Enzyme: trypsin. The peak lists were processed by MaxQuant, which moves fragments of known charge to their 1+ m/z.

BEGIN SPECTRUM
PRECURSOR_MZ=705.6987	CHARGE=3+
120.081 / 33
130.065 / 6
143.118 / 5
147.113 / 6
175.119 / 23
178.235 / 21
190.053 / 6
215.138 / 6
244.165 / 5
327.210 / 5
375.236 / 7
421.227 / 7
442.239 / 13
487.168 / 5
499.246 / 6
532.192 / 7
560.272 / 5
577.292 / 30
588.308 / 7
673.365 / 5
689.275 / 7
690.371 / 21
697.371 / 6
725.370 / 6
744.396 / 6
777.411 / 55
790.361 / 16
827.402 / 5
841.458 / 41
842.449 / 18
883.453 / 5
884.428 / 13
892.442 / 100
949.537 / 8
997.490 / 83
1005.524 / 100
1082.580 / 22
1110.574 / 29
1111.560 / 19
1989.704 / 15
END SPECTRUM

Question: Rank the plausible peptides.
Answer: GLRDPWTGGGILDSLSDTVR
Match confidence: confident, 99%

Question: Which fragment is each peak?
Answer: a2 at 143.118; y1 at 175.119; b3 at 327.210; y3 at 375.236; b4 at 442.239; b10++ at 499.246; y5-NH3 at 560.272; y5 at 577.292; y11++ at 588.308; y6 at 690.371; b6 at 725.370; y7 at 777.411; b8 at 883.453; y8 at 892.442; b10 at 997.490; y9 at 1005.524; a11 at 1082.580; b11 at 1110.574

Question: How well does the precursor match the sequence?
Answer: Error -0.6 ppm vs. calculated m/z 705.6992.